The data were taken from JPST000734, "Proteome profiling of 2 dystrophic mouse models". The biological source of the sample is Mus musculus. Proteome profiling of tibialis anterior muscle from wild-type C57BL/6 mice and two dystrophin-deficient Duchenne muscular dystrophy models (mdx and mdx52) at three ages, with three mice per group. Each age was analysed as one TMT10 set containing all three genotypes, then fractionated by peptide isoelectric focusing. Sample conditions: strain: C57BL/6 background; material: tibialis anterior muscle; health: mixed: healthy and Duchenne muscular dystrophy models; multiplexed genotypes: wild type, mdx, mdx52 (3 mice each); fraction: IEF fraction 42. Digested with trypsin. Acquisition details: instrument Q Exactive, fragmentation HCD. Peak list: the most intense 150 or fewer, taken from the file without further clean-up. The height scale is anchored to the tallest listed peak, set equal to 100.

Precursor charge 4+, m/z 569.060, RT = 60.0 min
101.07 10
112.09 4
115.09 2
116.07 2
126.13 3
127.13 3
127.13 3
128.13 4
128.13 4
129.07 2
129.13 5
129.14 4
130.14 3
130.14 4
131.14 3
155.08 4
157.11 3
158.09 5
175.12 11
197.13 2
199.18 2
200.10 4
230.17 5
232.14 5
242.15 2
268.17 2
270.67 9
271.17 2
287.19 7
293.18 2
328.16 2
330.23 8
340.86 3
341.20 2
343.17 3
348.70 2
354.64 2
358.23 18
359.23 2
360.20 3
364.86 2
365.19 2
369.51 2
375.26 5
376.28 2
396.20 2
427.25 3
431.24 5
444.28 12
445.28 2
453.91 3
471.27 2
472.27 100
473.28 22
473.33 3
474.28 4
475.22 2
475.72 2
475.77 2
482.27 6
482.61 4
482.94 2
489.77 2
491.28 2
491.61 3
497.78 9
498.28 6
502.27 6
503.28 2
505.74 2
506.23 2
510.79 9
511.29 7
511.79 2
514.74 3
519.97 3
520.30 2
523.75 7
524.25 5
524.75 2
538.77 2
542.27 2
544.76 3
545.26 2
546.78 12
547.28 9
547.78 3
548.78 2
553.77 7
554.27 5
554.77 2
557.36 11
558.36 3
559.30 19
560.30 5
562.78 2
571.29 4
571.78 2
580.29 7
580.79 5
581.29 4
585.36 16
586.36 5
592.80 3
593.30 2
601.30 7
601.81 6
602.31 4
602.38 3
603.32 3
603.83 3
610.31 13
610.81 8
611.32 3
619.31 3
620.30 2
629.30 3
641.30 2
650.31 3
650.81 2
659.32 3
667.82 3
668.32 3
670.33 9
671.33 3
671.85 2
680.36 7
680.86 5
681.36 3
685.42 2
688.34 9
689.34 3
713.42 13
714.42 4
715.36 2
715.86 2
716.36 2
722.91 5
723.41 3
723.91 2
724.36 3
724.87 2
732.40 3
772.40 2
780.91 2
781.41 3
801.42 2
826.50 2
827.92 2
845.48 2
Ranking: none found